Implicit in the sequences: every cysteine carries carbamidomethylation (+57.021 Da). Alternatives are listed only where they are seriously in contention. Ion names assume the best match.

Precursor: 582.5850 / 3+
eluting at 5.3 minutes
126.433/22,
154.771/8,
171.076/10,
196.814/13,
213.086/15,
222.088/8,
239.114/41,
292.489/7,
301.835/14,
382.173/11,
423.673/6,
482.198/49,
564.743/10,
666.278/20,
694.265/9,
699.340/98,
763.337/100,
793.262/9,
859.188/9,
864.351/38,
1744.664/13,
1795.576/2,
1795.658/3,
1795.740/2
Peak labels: 666.28 [y5]; 763.34 [y6 +P]; 382.17 [y6(2+)]; 239.11 [b2 +TH]; 482.20 [b4 +QD]; 699.34 [y6-CH4SO]; 864.35 [b8-H2O]; 213.09 [DP internal]
Rank 1: THQDPDTSTPNTEM(ox)R
How sure: probable
Elemental formula: C68H108N22O30S; Precursor mass error: +0.5 ppm; Bond coverage: 4 of 14; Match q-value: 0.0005

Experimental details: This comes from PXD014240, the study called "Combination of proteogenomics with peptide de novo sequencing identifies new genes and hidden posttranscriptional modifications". The biological material was derived from Sordaria macrospora. Sample details: strain: R19027 (wild type); genotype: wild type; genome: PRJNA391581; material: mycelium; time: 7 days; medium: BMM liquid medium; method: trypsin digestion, pH 8. Proteolytic enzyme: trypsin.